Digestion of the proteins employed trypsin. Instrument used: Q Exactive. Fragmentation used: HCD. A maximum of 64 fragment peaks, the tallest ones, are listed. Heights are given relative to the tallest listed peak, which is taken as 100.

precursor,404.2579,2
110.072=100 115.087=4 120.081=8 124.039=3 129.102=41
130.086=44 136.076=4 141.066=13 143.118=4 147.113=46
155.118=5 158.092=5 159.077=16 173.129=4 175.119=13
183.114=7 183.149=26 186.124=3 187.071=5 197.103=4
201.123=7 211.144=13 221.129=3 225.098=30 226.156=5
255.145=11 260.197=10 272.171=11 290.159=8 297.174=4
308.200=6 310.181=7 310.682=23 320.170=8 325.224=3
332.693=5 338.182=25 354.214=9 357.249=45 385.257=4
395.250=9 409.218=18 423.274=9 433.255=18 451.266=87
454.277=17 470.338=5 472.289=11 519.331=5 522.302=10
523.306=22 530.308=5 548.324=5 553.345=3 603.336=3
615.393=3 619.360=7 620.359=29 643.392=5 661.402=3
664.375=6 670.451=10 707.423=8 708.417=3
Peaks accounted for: y1 +K 147.11, y2 +L 260.20, y3 +P 357.25, y4 +L 470.34, y6 +SL 670.45, b2 +HS 225.10, b3 +L 338.18, b4 +L 451.27, b5 +P 548.32, b6 +L 661.40, y1-H2O 129.10, y1-NH3 130.09, b3-H2O 320.17, b4-H2O 433.26, b5-H2O 530.31, b6-H2O 643.39, a2 197.10, a4 423.27, prec-H2O++ 395.25, internal-SL-CO 173.13, internal-SL-H2O 183.11, internal-LP-CO 183.15, internal-SL 201.12, internal-LP 211.14, imm. H 110.07
Candidate: HSLLPLK (firm, 99%)
PTMs: none; Precursor error: -0.2 ppm; Share of listed intensity explained: 63%; Bonds covered: 6 of 6; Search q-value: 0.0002